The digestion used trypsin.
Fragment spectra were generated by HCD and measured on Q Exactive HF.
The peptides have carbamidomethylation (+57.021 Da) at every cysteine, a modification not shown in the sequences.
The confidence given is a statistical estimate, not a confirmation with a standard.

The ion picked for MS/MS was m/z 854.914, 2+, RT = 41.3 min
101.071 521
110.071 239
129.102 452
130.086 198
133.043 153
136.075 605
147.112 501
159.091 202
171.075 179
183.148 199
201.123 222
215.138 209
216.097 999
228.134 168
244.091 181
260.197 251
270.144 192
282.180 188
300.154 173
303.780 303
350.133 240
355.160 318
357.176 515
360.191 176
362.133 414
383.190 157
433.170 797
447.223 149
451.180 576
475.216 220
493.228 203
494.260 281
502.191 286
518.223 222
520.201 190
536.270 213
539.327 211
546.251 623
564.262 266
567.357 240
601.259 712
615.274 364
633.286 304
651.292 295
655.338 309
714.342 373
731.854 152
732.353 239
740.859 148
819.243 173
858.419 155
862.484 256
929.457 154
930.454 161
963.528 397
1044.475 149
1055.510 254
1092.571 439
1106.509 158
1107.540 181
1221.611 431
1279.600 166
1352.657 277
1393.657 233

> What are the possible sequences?
1. LDQMEETSTDTVVLK - 0.99

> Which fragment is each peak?
101.071 Q immonium, 129.102 y1-H2O+, 130.086 y1-NH3+, 147.112 y1+, 201.123 a2+, 260.197 y2+, 357.176 b3+, 731.854 y13-H2O++, 732.353 y13-NH3++, 740.859 y13++, 862.484 y8+, 963.528 y9+, 1092.571 y10+, 1221.611 y11+, 1352.657 y12+

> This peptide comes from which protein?
Nesprin-1-like (LOC116308019, A0A6P8J3K3, Actinia tenebrosa), residues 8516 to 8530.

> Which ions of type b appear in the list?
b3.